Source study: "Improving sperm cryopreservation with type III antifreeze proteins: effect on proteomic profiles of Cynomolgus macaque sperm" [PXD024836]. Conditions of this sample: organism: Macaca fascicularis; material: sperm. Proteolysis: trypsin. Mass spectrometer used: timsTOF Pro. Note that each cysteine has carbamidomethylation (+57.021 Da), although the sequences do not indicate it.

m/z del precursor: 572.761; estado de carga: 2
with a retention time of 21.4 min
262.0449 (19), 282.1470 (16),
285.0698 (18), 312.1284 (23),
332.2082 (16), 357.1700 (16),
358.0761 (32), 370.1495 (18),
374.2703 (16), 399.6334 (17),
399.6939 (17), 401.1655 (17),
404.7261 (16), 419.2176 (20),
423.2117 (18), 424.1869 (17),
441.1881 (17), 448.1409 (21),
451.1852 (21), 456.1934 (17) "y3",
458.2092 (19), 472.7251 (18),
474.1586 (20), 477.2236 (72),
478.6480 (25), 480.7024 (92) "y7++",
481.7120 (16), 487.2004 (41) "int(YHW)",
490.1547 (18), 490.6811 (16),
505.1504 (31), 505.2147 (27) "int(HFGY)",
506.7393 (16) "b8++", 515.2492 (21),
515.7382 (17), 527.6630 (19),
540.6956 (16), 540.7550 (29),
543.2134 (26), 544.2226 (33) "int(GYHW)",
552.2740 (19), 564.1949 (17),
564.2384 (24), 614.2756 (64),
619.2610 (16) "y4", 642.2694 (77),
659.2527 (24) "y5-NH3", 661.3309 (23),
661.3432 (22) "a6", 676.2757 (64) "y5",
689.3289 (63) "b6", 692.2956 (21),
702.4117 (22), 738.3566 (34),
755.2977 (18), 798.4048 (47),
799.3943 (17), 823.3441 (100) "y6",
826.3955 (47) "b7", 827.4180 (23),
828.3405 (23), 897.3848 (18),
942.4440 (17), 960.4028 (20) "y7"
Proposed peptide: IAHFGYHWN
Posterior probability: 99%
Lower-ranked matches: n/a
PTMs: none
Explained intensity: 33%
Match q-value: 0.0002
Specificity: one end was not made by the enzyme